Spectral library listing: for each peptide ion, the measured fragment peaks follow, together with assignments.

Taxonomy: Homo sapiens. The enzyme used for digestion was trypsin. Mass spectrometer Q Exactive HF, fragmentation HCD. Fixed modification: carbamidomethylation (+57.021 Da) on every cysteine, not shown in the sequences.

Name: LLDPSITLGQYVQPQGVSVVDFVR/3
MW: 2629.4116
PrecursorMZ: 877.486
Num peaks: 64
199.181 8 a2
226.119 14 internal QP
227.176 7 b2
228.135 6 internal VQ
241.157 10
283.139 7 internal PQG
298.177 45 internal PSI
342.207 8 b3
369.216 29
382.208 7 internal PQGV
421.258 15 y3
516.281 6
519.294 7
536.292 7 y4
593.319 7 y11-17^2
601.835 24 y11^2
620.328 6
621.368 6 b6-18
635.357 13 y5
639.377 10 b6
656.864 7 y12-18^2
657.360 9 y12-18^2 iso1
679.368 6
693.857 7
694.361 7
697.373 5
722.402 6 b7-18
734.419 8 y6
740.413 8 b7
756.467 17
757.461 6
757.882 6
758.385 7
796.438 12
821.451 37 y7
853.509 8 b8
860.445 7
867.464 10
869.469 8
920.521 7 y8
952.595 16
953.572 6
959.495 5
975.481 6
977.544 39 y9
1009.607 28
1037.578 11
1038.582 19 b10
1088.565 8 y10-17
1105.600 8 y10
1106.586 5
1152.622 9
1153.581 7
1201.636 9 b11
1202.664 100 y11
1203.646 66
1205.624 8
1239.635 20
1313.693 9 y12-17
1330.715 11 y12
1386.720 14
1387.688 10
1429.755 6 y13
1514.729 5
Confidence in the match: secure, 99%

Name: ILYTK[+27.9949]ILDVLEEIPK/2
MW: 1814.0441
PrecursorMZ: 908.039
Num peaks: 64
129.103 23 y1-18
136.076 46 immonium Y
147.114 22 y1
183.151 19 internal IP-28
199.181 64 a2
211.146 10 internal IP
226.157 14 y2-18
227.177 78 b2
237.126 14
244.168 100 y2
258.148 28 internal TK[+27.9949]
265.122 11
270.186 10
277.158 9 internal LY
339.206 16
353.219 11
357.251 17 y3
371.235 19
372.176 9 internal LEE
390.240 16 b3
397.214 14
403.196 32 internal YTK[+27.9949]-18
421.208 30 internal YTK[+27.9949]
471.255 9
484.305 13
486.292 16 y4
491.280 12 b4
510.301 10
516.282 16
534.296 24 internal LYTK[+27.9949]
586.272 21
615.339 23 y5
619.388 10 a5
629.368 16 b5-18
630.358 11 b5-17
647.379 22 b5
648.366 13
699.360 32
728.416 25 y6
744.390 11
760.445 16
761.438 10
812.441 25
813.464 25
827.500 18 y7
828.471 11
843.460 10
861.472 10
892.478 11
925.515 9
942.527 47 y8
988.544 10
1055.599 73 y9
1069.591 13
1070.582 11
1148.597 17
1149.554 12
1168.700 47 y10
1169.665 34
1324.762 24 y11
1425.810 33 y12
1426.795 21
1486.764 10
1588.854 21 y13
Confidence in the match: probable, 90%